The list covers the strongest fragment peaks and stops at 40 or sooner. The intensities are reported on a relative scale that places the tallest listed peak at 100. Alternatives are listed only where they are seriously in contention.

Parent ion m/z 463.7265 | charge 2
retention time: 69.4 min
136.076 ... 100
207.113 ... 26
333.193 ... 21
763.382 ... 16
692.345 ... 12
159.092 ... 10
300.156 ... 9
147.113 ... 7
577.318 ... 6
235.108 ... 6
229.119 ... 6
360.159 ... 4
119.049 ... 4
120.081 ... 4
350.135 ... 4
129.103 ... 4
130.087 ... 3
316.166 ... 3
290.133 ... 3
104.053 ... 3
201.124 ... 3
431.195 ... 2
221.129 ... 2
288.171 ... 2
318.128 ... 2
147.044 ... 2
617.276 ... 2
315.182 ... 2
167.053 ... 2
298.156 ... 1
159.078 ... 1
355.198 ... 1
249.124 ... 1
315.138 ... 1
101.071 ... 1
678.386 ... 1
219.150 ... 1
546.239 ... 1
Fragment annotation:
* 104.053 = imm M
* 129.103 = y1-H2O
* 130.087 = y1-NH3
* 136.076 = imm Y
* 147.113 = y1
* 159.092 = imm W
* 201.124 = internal DL-CO
* 207.113 = a2
* 229.119 = internal DL
* 235.108 = b2
* 290.133 = internal MW-CO
* 300.156 = internal ADL
* 315.182 = y2-H2O
* 316.166 = y2-NH3
* 318.128 = internal MW
* 333.193 = y2
* 350.135 = b3
* 360.159 = internal DLM
* 431.195 = internal ADLM
* 546.239 = internal DLMW
* 577.318 = y4
* 692.345 = y5
* 763.382 = y6
Ranking:
#1 YADLMWK, probability 99%
Modifications: none
Molecular formula: C44H63N9O11S
Calculated monoisotopic mass: 925.4368 Da
Precursor error: +1.8 ppm
Explained intensity: 90%
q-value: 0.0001
Neutral mass: 925.438 Da

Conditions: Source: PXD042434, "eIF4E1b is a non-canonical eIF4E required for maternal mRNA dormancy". Material from Danio rerio was analysed. Digestion of the proteins employed trypsin. Fragmentation: HCD.